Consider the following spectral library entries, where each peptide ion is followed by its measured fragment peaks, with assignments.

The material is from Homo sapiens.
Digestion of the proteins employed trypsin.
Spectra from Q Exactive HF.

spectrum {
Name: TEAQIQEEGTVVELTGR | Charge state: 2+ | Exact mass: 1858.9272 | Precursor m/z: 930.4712
# | MZ | RA | annotation
1 | 129.102 | 12 | 
2 | 136.075 | 8 | 
3 | 147.113 | 12 | 
4 | 171.149 | 7 | 
5 | 173.129 | 9 | int(TV-28)
6 | 175.120 | 11 | y1
7 | 183.078 | 9 | 
8 | 185.166 | 9 | 
9 | 200.103 | 34 | int(AQ)
10 | 201.124 | 13 | int(TV)
11 | 203.103 | 20 | a2
12 | 231.097 | 65 | b2
13 | 232.141 | 18 | y2
14 | 237.124 | 10 | 
15 | 242.150 | 8 | int(QI)
16 | 251.151 | 8 | 
17 | 265.118 | 8 | 
18 | 284.124 | 7 | b3-18
19 | 302.134 | 28 | b3
20 | 313.187 | 9 | int(AQI)
21 | 319.161 | 20 | 
22 | 329.146 | 8 | int(EAQ)
23 | 333.189 | 27 | y3
24 | 357.178 | 9 | 
25 | 370.206 | 7 | int(QIQ)
26 | 390.213 | 10 | 
27 | 391.180 | 10 | 
28 | 402.199 | 8 | a4
29 | 408.235 | 14 | 
30 | 409.242 | 15 | 
31 | 412.179 | 9 | b4-18
32 | 427.257 | 12 | 
33 | 430.190 | 64 | b4
34 | 436.226 | 22 | 
35 | 446.270 | 18 | y4
36 | 504.280 | 8 | 
37 | 515.282 | 10 | a5
38 | 521.319 | 14 | 
39 | 522.323 | 15 | 
40 | 525.268 | 8 | b5-18
41 | 526.257 | 9 | b5-17
42 | 543.274 | 21 | b5
43 | 549.312 | 24 | 
44 | 575.316 | 30 | y5
45 | 605.315 | 8 | 
46 | 662.325 | 18 | 
47 | 674.382 | 32 | y6
48 | 773.448 | 14 | y7
49 | 800.378 | 8 | b7
50 | 874.496 | 12 | y8
51 | 912.508 | 28 | 
52 | 933.513 | 8 | 
53 | 1060.560 | 53 | y10
54 | 1089.541 | 9 | 
55 | 1171.605 | 8 | y11-18
56 | 1189.608 | 70 | y11
57 | 1299.656 | 16 | y12-18
58 | 1300.650 | 30 | y12-17
59 | 1312.657 | 72 | 
60 | 1317.335 | 7 | 
61 | 1317.666 | 100 | y12
62 | 1426.734 | 9 | 
63 | 1430.745 | 46 | y13
64 | 1590.815 | 8 | 
}
How sure: 99%